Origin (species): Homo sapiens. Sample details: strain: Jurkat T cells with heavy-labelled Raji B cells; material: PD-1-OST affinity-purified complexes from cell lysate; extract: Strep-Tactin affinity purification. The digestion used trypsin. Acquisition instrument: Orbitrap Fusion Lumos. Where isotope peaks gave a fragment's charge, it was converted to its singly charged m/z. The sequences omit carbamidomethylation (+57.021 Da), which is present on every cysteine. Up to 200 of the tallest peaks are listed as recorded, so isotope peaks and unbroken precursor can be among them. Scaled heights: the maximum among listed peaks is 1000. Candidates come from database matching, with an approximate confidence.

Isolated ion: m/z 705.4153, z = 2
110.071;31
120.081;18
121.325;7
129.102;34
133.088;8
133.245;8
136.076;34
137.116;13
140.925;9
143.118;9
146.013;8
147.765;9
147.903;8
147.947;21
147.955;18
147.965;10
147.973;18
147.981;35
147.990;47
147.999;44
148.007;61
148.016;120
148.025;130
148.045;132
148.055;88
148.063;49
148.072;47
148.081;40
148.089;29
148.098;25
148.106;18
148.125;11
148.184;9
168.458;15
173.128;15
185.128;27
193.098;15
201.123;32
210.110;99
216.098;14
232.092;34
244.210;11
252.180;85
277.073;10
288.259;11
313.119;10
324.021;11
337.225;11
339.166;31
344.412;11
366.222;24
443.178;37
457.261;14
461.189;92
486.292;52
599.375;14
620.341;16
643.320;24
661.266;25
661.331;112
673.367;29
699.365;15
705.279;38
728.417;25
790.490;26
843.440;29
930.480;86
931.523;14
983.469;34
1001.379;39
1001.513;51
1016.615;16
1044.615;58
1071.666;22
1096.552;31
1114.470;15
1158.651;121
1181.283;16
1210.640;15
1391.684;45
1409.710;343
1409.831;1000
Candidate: GR[Label:13C(6)15N(4)]DPALPTLLNPK[Label:13C(6)15N(2)]
Confidence in the match: 50%
Other candidates: none of these [50%]
Marked peaks: 137.116 (y1-H2O) | 252.180 (y2) | 339.166 (b3) | 366.222 (y3) | 457.261 (b9-H2O++) | 620.341 (b6) | 790.490 (y7) | 931.523 (b9) | 1016.615 (a10) | 1044.615 (b10) | 1071.666 (y10) | 1158.651 (b11) | 1409.831 (precursor)